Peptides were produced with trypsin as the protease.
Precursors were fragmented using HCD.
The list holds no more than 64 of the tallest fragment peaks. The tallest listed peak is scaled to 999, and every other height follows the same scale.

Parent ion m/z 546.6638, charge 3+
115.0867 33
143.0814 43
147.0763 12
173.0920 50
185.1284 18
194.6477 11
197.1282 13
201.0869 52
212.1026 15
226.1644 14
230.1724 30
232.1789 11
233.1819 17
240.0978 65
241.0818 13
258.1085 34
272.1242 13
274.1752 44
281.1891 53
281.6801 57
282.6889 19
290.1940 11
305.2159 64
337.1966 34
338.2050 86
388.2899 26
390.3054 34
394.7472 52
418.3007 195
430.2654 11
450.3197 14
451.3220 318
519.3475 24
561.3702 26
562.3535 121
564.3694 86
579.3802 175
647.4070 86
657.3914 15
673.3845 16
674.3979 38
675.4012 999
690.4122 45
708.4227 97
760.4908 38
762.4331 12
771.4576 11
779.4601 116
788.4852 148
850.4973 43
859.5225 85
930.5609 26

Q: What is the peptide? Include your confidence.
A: (+304.21)-LEQIAAEQK(+304.21)
P(correct): 0.99
Other contenders: -

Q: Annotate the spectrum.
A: 451.3220 [y1+], 226.1644 [y1++], 579.3802 [y2+], 290.1940 [y2++], 708.4227 [y3+], 779.4601 [y4+], 850.4973 [y5+], 418.3007 [b1+], 675.4012 [b3+], 788.4852 [b4+], 859.5225 [b5+], 930.5609 [b6+], 561.3702 [y2-H2O+], 562.3535 [y2-NH3+], 281.6801 [y2-NH3++], 690.4122 [y3-H2O+], 762.4331 [y4-NH3+], 657.3914 [b3-H2O+], 771.4576 [b4-NH3+], 390.3054 [a1+], 519.3475 [a2+], 647.4070 [a3+], 760.4908 [a4+], 115.0867 [internal-AA-CO], 143.0814 [internal-AA], 173.0920 [internal-AE-CO], 185.1284 [internal-IA], 201.0869 [internal-AE], 240.0978 [internal-EQ-H2O], 258.1085 [internal-EQ], 272.1242 [internal-AAE], 305.2159 [whole tag]

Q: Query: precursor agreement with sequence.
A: The mass error is +3.1 ppm, as the calculated m/z is 546.6621.